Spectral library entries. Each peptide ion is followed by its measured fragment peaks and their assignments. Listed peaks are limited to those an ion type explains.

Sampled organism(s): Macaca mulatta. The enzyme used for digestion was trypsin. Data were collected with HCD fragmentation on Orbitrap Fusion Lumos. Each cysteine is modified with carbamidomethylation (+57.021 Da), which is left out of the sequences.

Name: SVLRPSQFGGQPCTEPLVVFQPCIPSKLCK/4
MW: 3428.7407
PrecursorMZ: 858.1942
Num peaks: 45
159.113 19 a2
183.149 6 int(PL-CO)
187.108 9 b2
211.145 10 int(PL)
230.096 8 int(PC-CO)
243.109 5 int(GGQ)
258.091 19 int(PC)
276.135 11 int(QF)
307.144 7 y2
310.213 12 int(PLV)
341.128 5 int(PCT-H2O)
359.140 6 int(PCT)
390.179 6 int(QFGG)
409.282 8 int(PLVV)
420.229 6 y3
456.295 27 b4
486.769 7 b9^2
488.182 25 int(PCTE)
515.281 6 b10^2
551.793 17 y9^2
579.308 8 b11^2
607.310 6 y10-NH3^2
684.407 8 int(PLVVFQ)
698.319 13 int(PCTEPL)
732.408 48 y6
740.439 5 a7
758.391 10 y19^3
768.437 36 b7
845.490 6 y7
887.512 8 a8
893.493 17 y15^2
915.506 21 b8
972.525 16 b9
1029.550 24 b10
1102.575 84 y9
1129.610 37 a11
1137.080 33 y19^2
1137.581 50 y19^2 13C
1157.607 100 b11
1213.610 11 y10-NH3
1230.631 10 y10
1377.707 20 y11
1476.770 18 y12
1644.788 6 b15
1785.977 10 y15
Probability correct: 99%

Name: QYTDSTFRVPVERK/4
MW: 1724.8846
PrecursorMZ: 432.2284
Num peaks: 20
147.113 8 y1
171.076 15 int(ST-H2O)
189.087 8 int(ST)
217.082 17 int(TD)
264.134 10 a2
274.119 14 b2-H2O
303.214 9 y2
314.695 11 y5^2
490.193 21 b4-H2O
491.222 32 b8-H2O^2
515.812 68 y8^2
531.327 22 y4
540.759 30 b9-H2O^2
566.336 60 y9^2
577.228 12 b5-H2O
609.853 100 y10^2
628.380 52 y5
658.850 19 y11-NH3^2
667.366 53 y11^2
717.892 16 y12^2
Probability correct: 99%

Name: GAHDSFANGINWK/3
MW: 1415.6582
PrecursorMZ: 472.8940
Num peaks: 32
129.102 21 y1-H2O
130.086 8 y1-NH3
147.113 20 y1
159.092 21 imm. W
172.072 13 int(NG)
243.110 9 int(ANG)
248.115 7 b3-H2O
253.094 16 int(HD)
266.125 14 b3
273.135 30 int(NW-CO)
285.157 18 int(NGI)
301.131 14 int(NW)
333.193 51 y2
381.152 14 b4
399.199 8 int(NGIN)
430.210 22 y3-NH3
447.237 100 y3
450.172 12 b5-H2O
468.185 27 b5
560.322 17 y4
587.259 27 a6
597.244 49 b6-H2O
615.255 74 b6
617.342 65 y5
658.296 12 a7
668.283 11 b7-H2O
686.291 50 b7
714.359 51 y6-NH3
731.385 47 y6
785.396 26 y7-NH3
802.423 8 y7
857.360 12 b9
Probability correct: 99%

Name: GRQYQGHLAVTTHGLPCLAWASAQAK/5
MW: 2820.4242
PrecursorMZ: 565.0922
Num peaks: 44
159.092 85 imm. W
218.150 11 y2
230.096 13 int(PC-CO)
230.130 5 int(AW-CO)
258.091 15 int(PC)
258.124 9 int(AW)
287.135 6 int(SAQ)
328.199 5 y3-H2O
329.183 5 y3-NH3
346.209 8 y3
358.173 7 int(ASAQ)
371.175 12 int(LPC)
372.689 16 y7-NH3^2
381.202 8 y7^2
414.200 15 b7^2
417.246 14 y4
442.213 7 int(PCLA)
470.741 21 b8^2
502.925 39 b14^3
504.279 73 y5
506.264 12 b9^2
540.619 60 b15^3
544.274 6 y10-H2O^2
555.795 5 b10^2
557.303 6 y6-H2O
572.969 11 b16^3
575.315 94 y6
626.313 94 b17^3
664.009 10 b18^3
687.685 5 b19^3
688.019 10 b19^3 13C
725.374 7 b13^2
725.876 7 b13^2 13C
743.383 5 y7-H2O
753.882 17 b14^2
754.384 18 b14^2 13C
761.394 100 y7
810.424 92 b15^2
827.387 5 b7
832.430 18 y8
938.965 38 b17^2
995.508 8 b18^2
1031.031 7 b19^2
1031.526 15 b19^2 13C
Probability correct: 99%